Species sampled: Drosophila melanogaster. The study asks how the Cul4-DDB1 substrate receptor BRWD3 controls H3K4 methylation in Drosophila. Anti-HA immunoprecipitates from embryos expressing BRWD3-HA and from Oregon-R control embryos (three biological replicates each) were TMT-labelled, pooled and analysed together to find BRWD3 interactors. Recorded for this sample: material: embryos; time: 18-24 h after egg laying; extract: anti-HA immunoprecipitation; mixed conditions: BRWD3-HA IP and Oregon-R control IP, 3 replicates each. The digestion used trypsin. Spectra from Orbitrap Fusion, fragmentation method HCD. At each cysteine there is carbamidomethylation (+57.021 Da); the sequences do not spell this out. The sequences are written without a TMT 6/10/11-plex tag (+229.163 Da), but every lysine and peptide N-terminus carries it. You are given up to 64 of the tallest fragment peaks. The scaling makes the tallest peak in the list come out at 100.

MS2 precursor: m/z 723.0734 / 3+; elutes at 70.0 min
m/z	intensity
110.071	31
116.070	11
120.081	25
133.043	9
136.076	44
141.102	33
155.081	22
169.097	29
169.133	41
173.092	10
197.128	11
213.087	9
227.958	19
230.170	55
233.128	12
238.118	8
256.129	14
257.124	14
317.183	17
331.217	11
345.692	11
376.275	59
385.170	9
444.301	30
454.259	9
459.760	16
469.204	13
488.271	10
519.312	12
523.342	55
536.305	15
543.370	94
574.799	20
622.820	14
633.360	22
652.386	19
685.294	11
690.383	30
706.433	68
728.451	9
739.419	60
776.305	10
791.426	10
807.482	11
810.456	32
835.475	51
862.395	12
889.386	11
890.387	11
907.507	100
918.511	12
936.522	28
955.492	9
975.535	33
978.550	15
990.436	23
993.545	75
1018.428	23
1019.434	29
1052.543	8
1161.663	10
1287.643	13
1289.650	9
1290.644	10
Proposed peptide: TIVYETGPVAPASEFK
Match confidence: confident
Other possibilities: none
Modifications: only the fixed ones
Formula: C95[13C]8H161N19[15N]2O29
Theoretical neutral mass: 2166.1978 Da
Matched intensity: 68%
Bond coverage: 14 of 15
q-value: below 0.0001
Stretches of unproven order: P8-V9
Ions assigned: y1 = 376.275; y2 = 523.342; y3 = 652.386; y4 = 739.419; y5 = 810.456; y6 = 907.507; y6^2 = 454.259; y7 = 978.550; b1 = 331.217; b2 = 444.301; b3 = 543.370; b4 = 706.433; b5 = 835.475; b6 = 936.522; b7 = 993.545; b6-18 = 918.511; b7-18 = 975.535; a5 = 807.482; AP-28 internal = 141.102; GP internal = 155.081; AP internal = 169.097; PV-28 internal = 169.133; PV internal = 197.128; TGP-18 internal = 238.118; TGP internal = 256.129; ETGP internal = 385.170; immonium F = 120.081; immonium Y = 136.076; whole tag = 230.170